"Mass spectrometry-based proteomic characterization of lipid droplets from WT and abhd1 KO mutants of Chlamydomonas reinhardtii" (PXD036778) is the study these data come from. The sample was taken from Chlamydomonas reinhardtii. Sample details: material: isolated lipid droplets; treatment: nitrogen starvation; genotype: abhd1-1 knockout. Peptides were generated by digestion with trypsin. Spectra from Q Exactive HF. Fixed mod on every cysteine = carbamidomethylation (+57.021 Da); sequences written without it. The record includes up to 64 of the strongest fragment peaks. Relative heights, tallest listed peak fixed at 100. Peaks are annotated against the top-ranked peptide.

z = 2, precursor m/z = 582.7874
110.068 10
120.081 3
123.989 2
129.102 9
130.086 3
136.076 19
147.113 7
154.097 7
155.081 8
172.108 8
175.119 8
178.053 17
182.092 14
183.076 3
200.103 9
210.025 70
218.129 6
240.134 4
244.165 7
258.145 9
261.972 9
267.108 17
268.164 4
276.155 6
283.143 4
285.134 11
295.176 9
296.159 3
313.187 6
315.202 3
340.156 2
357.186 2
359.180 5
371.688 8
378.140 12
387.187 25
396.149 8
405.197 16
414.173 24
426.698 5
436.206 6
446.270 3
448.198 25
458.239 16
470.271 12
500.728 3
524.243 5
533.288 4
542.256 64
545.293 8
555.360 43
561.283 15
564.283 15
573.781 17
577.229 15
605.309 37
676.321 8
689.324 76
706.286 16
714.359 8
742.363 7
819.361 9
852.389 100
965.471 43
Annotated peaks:
147.11 y1
276.16 y2
405.20 y3
542.26 y4
689.32 y5
852.39 y6
426.70 y6(2+)
965.47 y7
200.10 b2
313.19 b3
129.10 y1-18
130.09 y1-17
258.15 y2-18
387.19 y3-18
524.24 y4-18
182.09 b2-18
183.08 b2-17
295.18 b3-18
296.16 b3-17
458.24 b4-18
605.31 b5-18
742.36 b6-18
371.69 b6-18(2+)
436.21 b7-18(2+)
500.73 b8-18(2+)
172.11 a2
573.78 precursor-18(2+)
267.11 int HE
285.13 int FH
378.14 int HEE-18
396.15 int HEE
414.17 int FHE
448.20 int YFH
561.28 int IYFH
120.08 immonium F
136.08 immonium Y
Putative peptide: QAIYFHEEK - 0.99
Mass error: -0.8 ppm
Share of listed intensity explained: 68%
Cleavages seen: 7 of 8
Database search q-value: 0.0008
Protein: Phospholipid/glycerol acyltransferase domain-containing protein (CHLRE_05g248150v5, A0A2K3DS05)
Protein positions: 163-171
Observed mass: 1163.560 Da
Peptide ends: one end was not made by the enzyme